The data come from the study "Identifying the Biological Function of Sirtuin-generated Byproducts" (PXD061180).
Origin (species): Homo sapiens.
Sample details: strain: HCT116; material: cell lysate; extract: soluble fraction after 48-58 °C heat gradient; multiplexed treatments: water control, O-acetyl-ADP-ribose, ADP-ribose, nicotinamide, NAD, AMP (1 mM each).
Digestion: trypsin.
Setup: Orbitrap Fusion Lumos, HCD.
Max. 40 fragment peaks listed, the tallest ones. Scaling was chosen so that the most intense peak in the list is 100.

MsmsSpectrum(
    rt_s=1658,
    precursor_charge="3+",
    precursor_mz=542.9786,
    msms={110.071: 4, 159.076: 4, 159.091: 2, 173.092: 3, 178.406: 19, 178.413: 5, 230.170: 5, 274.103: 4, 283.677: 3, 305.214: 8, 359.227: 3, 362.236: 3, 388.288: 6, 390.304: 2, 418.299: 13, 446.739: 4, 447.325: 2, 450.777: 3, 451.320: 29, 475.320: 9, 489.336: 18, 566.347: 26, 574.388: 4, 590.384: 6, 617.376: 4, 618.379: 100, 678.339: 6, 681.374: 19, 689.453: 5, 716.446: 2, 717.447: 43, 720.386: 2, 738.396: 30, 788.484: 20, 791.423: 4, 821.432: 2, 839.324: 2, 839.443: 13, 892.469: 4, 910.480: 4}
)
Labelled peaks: 618.379 = b3, 717.447 = b4, 738.396 = y4, 451.320 = y1, 566.347 = y2, 788.484 = b5, 681.374 = y3, 489.336 = b2, 418.299 = b1, 839.443 = y5, 305.214 = cleaved tag, 590.384 = a3, 689.453 = a4, 274.103 = int TGD, 159.076 = int TG, 446.739 = y6-H2O^2, 892.469 = y6-H2O, 910.480 = y6, 173.092 = int AT, 283.677 = y2^2, 720.386 = y4-H2O, 390.304 = a1, 821.432 = y5-H2O
Ranked matches:
* (tmtpro)-LAEVATGDDK(tmtpro)	0.99
Modified residues: a TMTpro tag on the N-terminus and a TMTpro tag on K10
Elemental formula: C58[13C]14H121N13[15N]4O24
Monoisotopic mass: 1625.9121 Da
Matched intensity: 81%
Source protein: 14-3-3 protein sigma (SFN, P31947)
Protein positions: 131-140
Precursor neutral mass: 1625.914 Da
Stretches of unproven order: none